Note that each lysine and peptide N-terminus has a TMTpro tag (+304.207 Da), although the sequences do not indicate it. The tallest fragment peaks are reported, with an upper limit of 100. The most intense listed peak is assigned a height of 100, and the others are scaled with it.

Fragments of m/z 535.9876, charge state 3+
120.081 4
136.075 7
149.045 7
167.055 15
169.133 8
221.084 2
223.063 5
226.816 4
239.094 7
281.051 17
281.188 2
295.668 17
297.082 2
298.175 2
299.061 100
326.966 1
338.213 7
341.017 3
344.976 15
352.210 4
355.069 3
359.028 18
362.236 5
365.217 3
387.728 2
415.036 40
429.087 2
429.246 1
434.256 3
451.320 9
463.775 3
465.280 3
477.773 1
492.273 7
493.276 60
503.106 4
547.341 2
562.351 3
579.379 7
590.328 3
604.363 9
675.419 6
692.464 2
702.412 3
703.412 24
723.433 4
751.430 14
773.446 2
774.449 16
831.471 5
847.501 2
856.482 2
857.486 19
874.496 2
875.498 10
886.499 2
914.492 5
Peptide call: ELGFYLQK, probability 0.90
Backbone bonds with an ion: 7 of 7
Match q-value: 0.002
Fragment annotation: 120.081 -> imm. F; 136.075 -> imm. Y; 434.256 -> b1+; 451.320 -> y1+; 547.341 -> b2+; 562.351 -> y2-NH3+; 579.379 -> y2+; 604.363 -> b3+; 692.464 -> y3+; 723.433 -> a4+; 751.430 -> b4+; 886.499 -> a5+; 914.492 -> b5+

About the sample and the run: Cleaved with trypsin. Instrument for these spectra: Orbitrap Fusion Lumos.